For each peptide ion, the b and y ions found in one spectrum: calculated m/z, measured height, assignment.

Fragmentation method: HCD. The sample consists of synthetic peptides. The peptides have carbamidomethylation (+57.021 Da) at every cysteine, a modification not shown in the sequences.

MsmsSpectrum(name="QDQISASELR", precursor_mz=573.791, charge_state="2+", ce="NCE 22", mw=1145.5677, mz_array=np.array([1018.516, 903.489, 859.379, 775.431, 662.347, 643.305, 575.315, 509.762, 504.278, 485.235, 452.248, 417.246, 372.151, 288.203, 244.093, 175.119]), intensity_array=np.array([5, 15, 2, 25, 100, 2, 28, 1, 19, 9, 15, 6, 16, 10, 13, 7]), assignment=["y9", "y8", "b8", "y7", "y6", "b6", "y5", "y9^2", "y4", "b4", "y8^2", "y3", "b3", "y2", "b2", "y1"])

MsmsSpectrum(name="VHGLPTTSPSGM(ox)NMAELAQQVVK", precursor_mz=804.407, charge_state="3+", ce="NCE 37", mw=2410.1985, mz_array=np.array([1034.526, 985.568, 914.531, 793.420, 785.488, 706.388, 672.404, 605.341, 473.308, 407.240, 345.250, 294.156, 246.181, 237.135, 173.128, 147.113]), intensity_array=np.array([24, 60, 45, 40, 33, 18, 63, 14, 20, 99, 19, 100, 32, 69, 22, 66]), assignment=["b11", "y9", "y8", "b8", "y7", "b7", "y6", "b6", "y4", "b4", "y3", "b3", "y2", "b2", "y3^2", "y1"])

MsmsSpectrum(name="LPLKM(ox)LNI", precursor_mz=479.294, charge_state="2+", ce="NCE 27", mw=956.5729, mz_array=np.array([844.496, 826.486, 747.443, 712.443, 634.359, 599.359, 506.264, 452.323, 422.752, 413.746, 359.229, 324.228, 246.145, 211.144, 132.102]), intensity_array=np.array([23, 9, 19, 8, 10, 8, 2, 2, 100, 6, 2, 1, 5, 11, 10]), assignment=["y7", "b7", "y6", "b6", "y5", "b5", "y4", "b4", "y7^2", "b7^2", "y3", "b3", "y2", "b2", "y1"])

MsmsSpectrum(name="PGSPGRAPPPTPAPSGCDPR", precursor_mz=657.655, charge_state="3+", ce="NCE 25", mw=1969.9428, mz_array=np.array([1183.622, 1154.526, 1057.473, 1015.532, 956.425, 937.452, 908.942, 865.426, 859.373, 850.396, 788.336, 720.379, 691.283, 674.819, 626.293, 623.326, 604.251, 592.315, 556.796, 508.270, 478.716, 457.746, 430.190, 409.219, 394.671, 360.693, 272.172, 242.114, 175.119, 155.081]), intensity_array=np.array([10, 3, 5, 36, 38, 5, 4, 11, 7, 35, 50, 2, 5, 4, 5, 8, 2, 39, 6, 49, 48, 8, 2, 16, 30, 9, 100, 11, 2, 4]), assignment=["b13", "y11", "y10", "b11", "y9", "y19^2", "y18^2", "y17^2", "y8", "b18^2", "y7", "b8", "y6", "y13^2", "y12^2", "b7", "y5", "b13^2", "b12^2", "b11^2", "y9^2", "b10^2", "y8^2", "b9^2", "y7^2", "b8^2", "y2", "b3", "y1", "b2"])